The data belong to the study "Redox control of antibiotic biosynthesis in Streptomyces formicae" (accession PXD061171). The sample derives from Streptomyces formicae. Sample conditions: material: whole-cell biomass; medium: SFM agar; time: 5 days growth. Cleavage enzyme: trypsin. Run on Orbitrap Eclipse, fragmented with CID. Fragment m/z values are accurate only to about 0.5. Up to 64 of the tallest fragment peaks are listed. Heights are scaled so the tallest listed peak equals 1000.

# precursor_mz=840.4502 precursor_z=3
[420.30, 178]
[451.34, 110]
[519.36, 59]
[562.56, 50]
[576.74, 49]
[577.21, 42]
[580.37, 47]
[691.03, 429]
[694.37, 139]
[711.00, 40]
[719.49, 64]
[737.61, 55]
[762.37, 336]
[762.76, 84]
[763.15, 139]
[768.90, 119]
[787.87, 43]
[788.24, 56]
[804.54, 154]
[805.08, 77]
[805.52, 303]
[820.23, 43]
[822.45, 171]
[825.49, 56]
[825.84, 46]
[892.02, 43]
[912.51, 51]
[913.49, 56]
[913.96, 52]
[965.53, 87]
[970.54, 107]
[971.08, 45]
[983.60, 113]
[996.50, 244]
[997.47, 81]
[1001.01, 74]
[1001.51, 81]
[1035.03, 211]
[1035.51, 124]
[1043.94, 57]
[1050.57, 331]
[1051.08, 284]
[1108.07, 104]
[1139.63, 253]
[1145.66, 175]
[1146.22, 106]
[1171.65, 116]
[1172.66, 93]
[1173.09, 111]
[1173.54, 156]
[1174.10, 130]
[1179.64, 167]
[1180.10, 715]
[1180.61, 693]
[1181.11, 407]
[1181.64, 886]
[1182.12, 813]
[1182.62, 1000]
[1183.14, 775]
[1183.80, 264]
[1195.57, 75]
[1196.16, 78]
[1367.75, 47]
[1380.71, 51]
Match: (tmtpro)-DVAFSGDRVEGVAAFNEK(tmtpro)
Confidence in the match: almost certain
Modifications: a TMTpro tag on the N-terminus and a TMTpro tag on K18; Formula: C99[13C]14H177N25[15N]4O35; Explained intensity: 29%; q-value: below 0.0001; Protein match: enoyl-CoA hydratase (KY5_5065, A0A291QF48); Order not fixed by the main ion series: A3-F4, S5-G6, V9-E10, G11-V12, A14-F15
Annotated peaks:
[420.30, 178] b1
[451.34, 110] y1
[519.36, 59] b2
[562.56, 50] unknown
[576.74, 49] b8^2
[577.21, 42] unknown
[580.37, 47] y2
[691.03, 429] b10^2
[694.37, 139] y3
[711.00, 40] unknown
[719.49, 64] unknown
[737.61, 55] b4
[762.37, 336] y11^2
[762.76, 84] unknown
[763.15, 139] unknown
[768.90, 119] b12^2
[787.87, 43] unknown
[788.24, 56] unknown
[804.54, 154] b13^2
[805.08, 77] unknown
[805.52, 303] unknown
[820.23, 43] y12^2
[822.45, 171] unknown
[825.49, 56] unknown
[825.84, 46] unknown
[892.02, 43] y14^2
[912.51, 51] y5
[913.49, 56] b15^2
[913.96, 52] unknown
[965.53, 87] y15^2 or y6-H2O
[970.54, 107] b16^2
[971.08, 45] unknown
[983.60, 113] y6
[996.50, 244] b7
[997.47, 81] b7 iso1
[1001.01, 74] unknown
[1001.51, 81] y16^2
[1035.03, 211] b17^2
[1035.51, 124] unknown
[1043.94, 57] unknown
[1050.57, 331] y17^2
[1051.08, 284] unknown
[1108.07, 104] unknown
[1139.63, 253] y8
[1145.66, 175] unknown
[1146.22, 106] unknown
[1171.65, 116] unknown
[1172.66, 93] unknown
[1173.09, 111] unknown
[1173.54, 156] unknown
[1174.10, 130] unknown
[1179.64, 167] unknown
[1180.10, 715] unknown
[1180.61, 693] unknown
[1181.11, 407] unknown
[1181.64, 886] unknown
[1182.12, 813] unknown
[1182.62, 1000] unknown
[1183.14, 775] unknown
[1183.80, 264] unknown
[1195.57, 75] unknown
[1196.16, 78] unknown
[1367.75, 47] y10
[1380.71, 51] b10